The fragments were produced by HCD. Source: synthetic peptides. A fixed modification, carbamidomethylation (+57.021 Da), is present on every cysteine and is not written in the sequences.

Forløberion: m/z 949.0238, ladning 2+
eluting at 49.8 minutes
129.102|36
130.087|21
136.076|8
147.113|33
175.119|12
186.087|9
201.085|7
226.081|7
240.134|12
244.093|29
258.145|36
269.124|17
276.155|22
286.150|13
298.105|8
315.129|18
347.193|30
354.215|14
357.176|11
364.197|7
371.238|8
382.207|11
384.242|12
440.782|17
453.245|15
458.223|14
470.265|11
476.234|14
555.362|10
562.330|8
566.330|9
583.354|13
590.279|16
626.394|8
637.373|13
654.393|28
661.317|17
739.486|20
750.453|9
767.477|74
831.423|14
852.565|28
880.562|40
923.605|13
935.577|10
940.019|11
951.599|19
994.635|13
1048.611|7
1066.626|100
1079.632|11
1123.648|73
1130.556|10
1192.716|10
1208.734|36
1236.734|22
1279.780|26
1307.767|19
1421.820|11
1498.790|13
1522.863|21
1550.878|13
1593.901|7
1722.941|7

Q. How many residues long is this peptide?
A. A total of 18 residues.

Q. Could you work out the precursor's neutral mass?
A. Subtract 1.00728 from the m/z and multiply the result by 2: 1896.033 Da.

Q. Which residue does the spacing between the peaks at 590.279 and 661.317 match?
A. Gap: 71.038 | Match: alanine (A) | Residue mass: 71.037

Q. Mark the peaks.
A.
ion	m/z
y1 +K	147.113
y2 +E	276.155
y3 +A	347.193
y4 +E	476.234
y5 +N	590.279
y6 +A	661.317
y8 +GL	831.423
y11 +IAD	1130.556
b2 +ER	286.150
b5 +LAI	583.354
b6 +A	654.393
b7 +L	767.477
b8 +I	880.562
b9 +A	951.599
b10 +D	1066.626
b11 +G	1123.648
b11²⁺	562.330
b12 +L	1236.734
b13 +A	1307.767
b14 +N	1421.820
y1-H2O	129.102
y1-NH3	130.087
y2-H2O	258.145
y4-H2O	458.223
y16-H2O	1593.901
b2-NH3	269.124
b3-NH3	382.207
b4-NH3	453.245
b5-NH3	566.330
b6-NH3	637.373
b7-NH3	750.453
b10-H2O	1048.611
a3	371.238
a5	555.362
a7	739.486
a8	852.565
a9	923.605
a12	1208.734
a13	1279.780
p-H2O²⁺	940.019
internal-AN	186.087
internal-EA	201.085
internal-NE-H2O	226.081
internal-NE	244.093
internal-ANE	315.129
internal-IADG	357.176

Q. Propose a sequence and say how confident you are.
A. ERLAIALIADGLANEAEK (prob. 95%)

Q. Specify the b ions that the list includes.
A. b2, b5, b6, b7, b8, b9, b10, b11, b12, b13 and b14.

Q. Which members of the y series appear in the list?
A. y1, y2, y3, y4, y5, y6, y8 and y11.

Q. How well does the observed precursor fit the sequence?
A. Theoretical m/z = 949.0231, thus error = +0.7 ppm.

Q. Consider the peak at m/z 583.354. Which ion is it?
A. m/z 583.354 corresponds to b5, i.e. the first 5 residues (ERLAI), charge 1+.